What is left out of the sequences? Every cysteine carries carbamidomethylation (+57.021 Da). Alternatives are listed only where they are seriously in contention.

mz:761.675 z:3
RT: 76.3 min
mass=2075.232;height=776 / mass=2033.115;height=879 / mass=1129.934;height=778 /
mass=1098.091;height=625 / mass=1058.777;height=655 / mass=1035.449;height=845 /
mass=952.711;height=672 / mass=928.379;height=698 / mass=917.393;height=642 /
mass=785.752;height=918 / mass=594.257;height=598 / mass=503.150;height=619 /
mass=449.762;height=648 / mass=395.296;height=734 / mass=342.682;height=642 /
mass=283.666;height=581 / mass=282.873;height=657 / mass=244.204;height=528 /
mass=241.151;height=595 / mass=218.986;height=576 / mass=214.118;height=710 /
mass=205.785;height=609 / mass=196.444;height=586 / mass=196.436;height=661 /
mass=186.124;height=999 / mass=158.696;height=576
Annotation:
| m/z | ion |
|---|---|
| 186.12 | a2 |
| 1035.45 | y18 2+ |
| 214.12 | b2 |
| 928.38 | y16 2+ |
| 594.26 | y5 |
Possible identities:
- NVLTGSADNSCRLWDCETGK 60%
- none of these 40%
Observed mass: 2282.003 Da

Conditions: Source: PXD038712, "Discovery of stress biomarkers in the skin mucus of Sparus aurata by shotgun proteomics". Sample from Sparus aurata. Recorded for this sample: material: skin mucus; treatment: hypoxia. Protein cleavage by trypsin. Instrument = Q Exactive.